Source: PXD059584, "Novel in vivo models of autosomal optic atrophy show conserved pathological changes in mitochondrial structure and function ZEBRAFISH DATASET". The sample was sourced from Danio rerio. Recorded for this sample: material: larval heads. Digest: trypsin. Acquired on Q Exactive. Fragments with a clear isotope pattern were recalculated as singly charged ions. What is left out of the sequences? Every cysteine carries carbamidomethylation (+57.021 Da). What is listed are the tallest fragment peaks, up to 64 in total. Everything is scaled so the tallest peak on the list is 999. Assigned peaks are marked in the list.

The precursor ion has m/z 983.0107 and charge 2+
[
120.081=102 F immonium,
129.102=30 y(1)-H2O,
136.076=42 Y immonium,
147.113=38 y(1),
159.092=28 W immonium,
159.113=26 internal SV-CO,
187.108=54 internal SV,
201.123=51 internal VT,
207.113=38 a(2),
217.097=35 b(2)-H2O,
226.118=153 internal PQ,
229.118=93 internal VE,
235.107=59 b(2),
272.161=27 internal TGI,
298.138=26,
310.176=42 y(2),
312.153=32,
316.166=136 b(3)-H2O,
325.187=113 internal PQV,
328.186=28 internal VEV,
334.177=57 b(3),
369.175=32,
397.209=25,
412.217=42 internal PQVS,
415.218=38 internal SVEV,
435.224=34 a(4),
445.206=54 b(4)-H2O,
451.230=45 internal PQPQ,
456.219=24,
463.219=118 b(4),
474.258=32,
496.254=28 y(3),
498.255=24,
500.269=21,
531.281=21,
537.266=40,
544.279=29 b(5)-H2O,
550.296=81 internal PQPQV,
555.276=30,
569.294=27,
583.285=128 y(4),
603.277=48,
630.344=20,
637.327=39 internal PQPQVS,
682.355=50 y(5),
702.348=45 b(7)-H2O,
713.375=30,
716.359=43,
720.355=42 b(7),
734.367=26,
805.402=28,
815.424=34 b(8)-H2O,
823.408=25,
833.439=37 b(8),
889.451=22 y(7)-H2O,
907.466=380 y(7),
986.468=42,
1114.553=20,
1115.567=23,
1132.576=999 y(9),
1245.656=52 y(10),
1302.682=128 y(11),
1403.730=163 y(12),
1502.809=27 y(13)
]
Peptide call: FSVEVTGIPQPQVSWYK - 99%
Monoisotopic mass: 1964.0044 Da; Precursor mass error: +1.3 ppm; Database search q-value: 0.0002; Precursor neutral mass: 1964.007 Da; Order not fixed by the main ion series: F1-S2, P9-Q10, P11-Q12